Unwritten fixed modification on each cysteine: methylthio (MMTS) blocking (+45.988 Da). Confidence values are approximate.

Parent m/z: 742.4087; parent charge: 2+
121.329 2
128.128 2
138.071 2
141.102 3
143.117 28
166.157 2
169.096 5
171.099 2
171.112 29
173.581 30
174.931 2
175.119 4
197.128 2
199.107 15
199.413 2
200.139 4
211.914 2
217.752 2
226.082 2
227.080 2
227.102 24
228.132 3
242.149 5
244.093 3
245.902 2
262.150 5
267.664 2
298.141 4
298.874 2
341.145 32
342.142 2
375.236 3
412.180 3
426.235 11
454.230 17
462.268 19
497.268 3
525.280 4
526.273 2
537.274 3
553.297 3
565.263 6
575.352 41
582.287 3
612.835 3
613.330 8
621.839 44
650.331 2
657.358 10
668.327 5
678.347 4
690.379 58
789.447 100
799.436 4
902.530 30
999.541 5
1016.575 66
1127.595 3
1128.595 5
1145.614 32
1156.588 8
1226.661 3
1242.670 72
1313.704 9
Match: GIAPENIVDLSLSR (confidence 99%)
Modified residues: none
Elemental formula: C64H110N18O22
Precursor mass error: -0.9 ppm
Matched intensity: 87%
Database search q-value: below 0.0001
From protein: Lipocalin 11 (Lcn11, A2BHR2)
Location: 160-173
Neutral mass: 1482.803 Da
Order not fixed by the main ion series: G1-I2
Fragment assignments: 789.447 (y7) | 1242.670 (y11) | 1016.575 (y9) | 690.379 (y6) | 621.839 (y11++) | 575.352 (y5) | 341.145 (int PEN) | 1145.614 (y10) | 902.530 (y8) | 171.112 (b2) | 143.117 (a2) | 227.102 (int PE) | 462.268 (y4) | 454.230 (int PENI) | 199.107 (int PE-CO) | 657.358 (y12++) | 1313.704 (y12) | 613.330 (y11-NH3++) | 565.263 (b6-NH3) | 1128.595 (y10-NH3) | 169.096 (int AP) | 242.149 (b3) | 262.150 (y2) | 668.327 (int PENIVD) | 999.541 (y9-NH3) | 678.347 (b7-NH3) | 298.141 (int APE) | 175.119 (y1) | 375.236 (y3) | 553.297 (int PENIV) | 412.180 (int APEN) | 612.835 (y11-H2O++) | 582.287 (b6) | 141.102 (int AP-CO) | 244.093 (int EN) | 226.082 (int EN-H2O)

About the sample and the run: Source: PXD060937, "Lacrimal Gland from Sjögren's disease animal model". Organism(s): Mus musculus. Experimental condition: material: lacrimal gland; strain: NOR/LtJ (NOD-derived); health: Sjögren's disease model (dry eye); time: 38 weeks of age; extract: urea lysate, S-Trap tryptic digest. Proteolysis was carried out with trypsin. Spectra were recorded on Orbitrap Fusion ETD using HCD fragmentation.